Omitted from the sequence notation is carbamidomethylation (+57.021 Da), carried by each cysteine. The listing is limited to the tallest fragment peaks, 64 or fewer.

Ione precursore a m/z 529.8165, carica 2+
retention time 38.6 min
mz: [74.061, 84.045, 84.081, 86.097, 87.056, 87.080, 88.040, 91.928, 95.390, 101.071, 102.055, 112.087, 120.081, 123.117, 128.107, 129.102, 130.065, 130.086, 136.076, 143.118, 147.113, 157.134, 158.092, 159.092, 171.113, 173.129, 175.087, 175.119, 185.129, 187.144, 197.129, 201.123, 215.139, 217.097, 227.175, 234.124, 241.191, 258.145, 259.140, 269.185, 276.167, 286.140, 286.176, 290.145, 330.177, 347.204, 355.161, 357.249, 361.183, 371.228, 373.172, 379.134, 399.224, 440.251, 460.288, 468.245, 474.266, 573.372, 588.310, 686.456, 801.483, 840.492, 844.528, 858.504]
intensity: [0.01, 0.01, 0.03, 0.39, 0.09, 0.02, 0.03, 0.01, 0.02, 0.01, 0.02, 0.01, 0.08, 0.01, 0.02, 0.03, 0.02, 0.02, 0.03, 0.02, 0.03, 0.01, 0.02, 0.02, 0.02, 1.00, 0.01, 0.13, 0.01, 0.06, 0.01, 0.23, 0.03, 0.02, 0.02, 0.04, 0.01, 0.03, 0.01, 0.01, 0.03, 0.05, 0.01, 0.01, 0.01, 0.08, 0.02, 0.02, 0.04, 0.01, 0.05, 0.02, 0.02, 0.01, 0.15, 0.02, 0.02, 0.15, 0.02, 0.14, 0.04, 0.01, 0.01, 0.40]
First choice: SLGDLLLATR (prob. 0.99)
Molecular formula: C46H83N13O15
Bond coverage: 8 of 9
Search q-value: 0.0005
Stretches of unproven order: S1-L2
Annotated peaks: 173.13: a_2, 858.50: y_8, 86.10: immonium L/I, 201.12: b_2, 460.29: y_4, 573.37: y_5, 686.46: y_6, 175.12: y_1, 347.20: y_3, 286.14: internal-LGD, 373.17: b_4, 801.48: y_7, 258.15: b_3, 276.17: y_2, 88.04: immonium D, 355.16: b_4-H2O, 143.12: internal-LG-CO, 227.18: internal-LL, 158.09: y_1-NH3, 171.11: internal-LG, 468.25: b_5-H2O, 399.22: internal-LGDL, 330.18: y_3-NH3, 74.06: immonium T, 259.14: y_2-NH3, 840.49: y_8-H2O, 157.13: internal-LA-CO, 112.09: immonium R-NH3, 185.13: internal-LA, 286.18: internal-LAT

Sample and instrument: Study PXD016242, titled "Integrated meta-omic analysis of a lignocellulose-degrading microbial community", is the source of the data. Recorded for this sample: organism: SEM1b microbial consortium (Ruminiclostridium thermocellum, Coprothermobacter proteolyticus, Methanothermobacter thermautotrophicus and others); material: cells from culture; medium: spruce cellulose medium; time: 13 h. Proteolysis: trypsin. Fragmentation: HCD; instrument: Q Exactive.